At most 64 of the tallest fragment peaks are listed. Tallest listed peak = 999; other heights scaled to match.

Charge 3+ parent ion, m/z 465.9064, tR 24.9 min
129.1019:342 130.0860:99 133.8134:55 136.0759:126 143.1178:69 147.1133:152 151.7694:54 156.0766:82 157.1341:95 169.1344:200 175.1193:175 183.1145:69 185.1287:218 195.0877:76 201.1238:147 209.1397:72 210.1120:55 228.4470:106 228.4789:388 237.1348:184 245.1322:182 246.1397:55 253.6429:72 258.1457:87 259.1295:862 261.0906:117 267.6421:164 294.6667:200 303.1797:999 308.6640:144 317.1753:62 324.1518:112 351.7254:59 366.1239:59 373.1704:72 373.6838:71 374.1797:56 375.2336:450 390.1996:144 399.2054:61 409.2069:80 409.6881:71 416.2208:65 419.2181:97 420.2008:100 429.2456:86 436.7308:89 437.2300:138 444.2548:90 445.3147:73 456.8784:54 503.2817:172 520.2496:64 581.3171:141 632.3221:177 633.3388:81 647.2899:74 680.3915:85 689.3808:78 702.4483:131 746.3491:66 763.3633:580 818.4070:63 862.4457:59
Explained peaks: y1 +K (147.1133), y3 +NE (390.1996), y4 +L (503.2817), y5 +E (632.3221), y6 +M (763.3633), y7 +V (862.4457), b2 +HG (195.0877), b4 +KN (437.2300), b5^2+ +P (267.6421), b6 +V (633.3388), b6^2+ (317.1753), y1-18 (129.1019), y1-17 (130.0860), y2-18 (258.1457), y2-17 (259.1295), y3-17 (373.1704), y6-17 (746.3491), b4-18 (419.2181), b4-17 (420.2008), b4-18^2+ (210.1120), b6-17^2+ (308.6640), b7-17^2+ (374.1797)
Call: HGKNPVMELNEK
Certainty: firm, 99%
Elemental formula: C59H98N18O19S | Calculated mass: 1394.6976 Da | Explained intensity: 40% | Cleavages seen: 8 of 11 | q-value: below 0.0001 | Protein: Interleukin enhancer-binding factor 3 (ILF3, Q12906) | Residues: 524-535 | Organism: Homo sapiens

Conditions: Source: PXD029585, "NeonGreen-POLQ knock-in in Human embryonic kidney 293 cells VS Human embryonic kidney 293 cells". Source organism: Homo sapiens. Experimental condition: strain: HEK-293T; material: nuclear extract; extract: mNeonGreen-Trap immunoprecipitation. The protease here was trypsin. Tandem mass spectra were obtained on Orbitrap Exploris 480 by means of HCD fragmentation.